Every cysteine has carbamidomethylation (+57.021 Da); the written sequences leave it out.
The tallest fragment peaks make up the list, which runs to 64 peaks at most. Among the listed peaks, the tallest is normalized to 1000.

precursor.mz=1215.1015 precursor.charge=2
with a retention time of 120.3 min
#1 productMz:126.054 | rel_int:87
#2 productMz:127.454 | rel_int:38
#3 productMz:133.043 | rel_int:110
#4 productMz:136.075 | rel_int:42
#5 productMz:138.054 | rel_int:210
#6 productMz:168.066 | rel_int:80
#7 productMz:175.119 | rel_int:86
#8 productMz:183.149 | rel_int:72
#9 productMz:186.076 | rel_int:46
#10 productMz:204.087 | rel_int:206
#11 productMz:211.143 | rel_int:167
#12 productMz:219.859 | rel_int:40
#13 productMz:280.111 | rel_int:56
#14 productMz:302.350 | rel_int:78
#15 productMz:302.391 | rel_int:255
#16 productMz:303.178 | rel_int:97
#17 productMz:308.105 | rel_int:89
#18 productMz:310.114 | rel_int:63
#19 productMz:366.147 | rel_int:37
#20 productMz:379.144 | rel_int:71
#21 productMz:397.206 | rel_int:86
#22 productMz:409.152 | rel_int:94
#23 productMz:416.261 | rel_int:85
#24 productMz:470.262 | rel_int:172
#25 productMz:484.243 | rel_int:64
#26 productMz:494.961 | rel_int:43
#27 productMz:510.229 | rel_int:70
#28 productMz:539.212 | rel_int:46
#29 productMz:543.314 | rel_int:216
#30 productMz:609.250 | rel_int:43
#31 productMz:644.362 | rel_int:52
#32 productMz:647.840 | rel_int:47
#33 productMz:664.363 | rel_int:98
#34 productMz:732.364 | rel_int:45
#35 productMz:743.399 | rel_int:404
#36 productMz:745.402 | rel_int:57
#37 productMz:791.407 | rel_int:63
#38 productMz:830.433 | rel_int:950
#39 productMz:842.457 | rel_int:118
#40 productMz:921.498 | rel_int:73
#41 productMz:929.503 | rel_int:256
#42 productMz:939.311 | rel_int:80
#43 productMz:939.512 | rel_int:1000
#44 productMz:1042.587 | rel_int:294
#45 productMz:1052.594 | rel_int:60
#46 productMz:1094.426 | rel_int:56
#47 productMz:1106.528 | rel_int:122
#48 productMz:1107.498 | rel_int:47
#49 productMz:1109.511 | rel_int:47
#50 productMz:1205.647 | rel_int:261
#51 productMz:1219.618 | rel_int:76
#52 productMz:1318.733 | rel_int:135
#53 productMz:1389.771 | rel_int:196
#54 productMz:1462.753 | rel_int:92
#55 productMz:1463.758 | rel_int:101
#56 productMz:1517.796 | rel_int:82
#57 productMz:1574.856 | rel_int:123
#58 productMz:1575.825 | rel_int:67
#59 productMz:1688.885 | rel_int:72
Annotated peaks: 175.119 y1, 303.178 y2, 416.261 y3, 743.399 y6, 830.433 y7, 929.503 y8, 1042.587 y9, 1205.647 y10, 1318.733 y11, 1389.771 y12, 1574.856 y14, 1688.885 y15, 409.152 b3, 609.250 b5-H2O, 1094.426 b10-NH3, 280.111 int(FC-CO), 308.105 int(FC), 379.144 int(CFA), 133.043 immonium C(cam), 136.075 immonium Y
Plausible peptides:
1. TFCFANNGQALYLVSPTEIQR [99%]
Modified residues: only the fixed ones; Mass error: +1.6 ppm; Matched intensity: 44%; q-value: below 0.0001; Protein's organism: Mus musculus; Neutral mass: 2428.188 Da

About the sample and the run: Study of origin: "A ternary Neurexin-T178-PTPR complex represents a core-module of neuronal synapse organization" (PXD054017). Species in the dataset: Mus musculus and Rattus norvegicus. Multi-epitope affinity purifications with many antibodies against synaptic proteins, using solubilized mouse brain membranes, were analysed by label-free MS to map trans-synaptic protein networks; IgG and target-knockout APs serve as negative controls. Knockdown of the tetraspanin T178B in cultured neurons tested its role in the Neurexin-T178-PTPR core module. Experimental condition: material: brain membrane fraction; treatment: none (input membranes); method: Q Exactive HF-X, HCD top25. Digest: trypsin. Fragment ions were generated by HCD.